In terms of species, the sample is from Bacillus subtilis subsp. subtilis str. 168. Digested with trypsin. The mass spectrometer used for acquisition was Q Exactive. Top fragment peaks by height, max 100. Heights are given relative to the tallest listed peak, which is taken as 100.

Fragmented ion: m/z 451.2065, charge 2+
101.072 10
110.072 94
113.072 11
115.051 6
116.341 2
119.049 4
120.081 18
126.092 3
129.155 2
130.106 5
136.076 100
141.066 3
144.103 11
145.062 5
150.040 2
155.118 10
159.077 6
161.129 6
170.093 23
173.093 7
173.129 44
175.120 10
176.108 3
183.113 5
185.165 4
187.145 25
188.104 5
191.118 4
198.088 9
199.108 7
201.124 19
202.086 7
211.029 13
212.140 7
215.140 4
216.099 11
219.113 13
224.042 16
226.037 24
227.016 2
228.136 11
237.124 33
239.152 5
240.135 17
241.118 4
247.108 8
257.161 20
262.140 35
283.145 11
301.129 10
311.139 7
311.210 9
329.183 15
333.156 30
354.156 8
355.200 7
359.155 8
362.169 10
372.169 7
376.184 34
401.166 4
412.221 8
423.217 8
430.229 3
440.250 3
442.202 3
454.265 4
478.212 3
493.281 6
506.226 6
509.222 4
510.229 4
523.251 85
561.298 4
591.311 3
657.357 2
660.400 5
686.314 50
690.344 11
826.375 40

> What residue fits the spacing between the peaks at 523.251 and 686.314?
The peaks are 163.063 apart, matching tyrosine (Y) with residue mass 163.063.

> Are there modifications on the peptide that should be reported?
None.

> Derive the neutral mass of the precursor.
900.398 Da, which is the difference m/z − 1.00728 multiplied by 2.

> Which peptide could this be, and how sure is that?
GGTYFNDK (0.95)

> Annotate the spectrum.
[(262.140, "y2"), (376.184, "y3"), (523.251, "y4"), (686.314, "y5"), (115.051, "b2"), (216.099, "b3"), (359.155, "y3-NH3"), (506.226, "y4-NH3"), (826.375, "y7-H2O"), (198.088, "b3-H2O"), (188.104, "a3"), (442.202, "p-H2O 2+"), (120.081, "immonium F"), (136.076, "immonium Y")]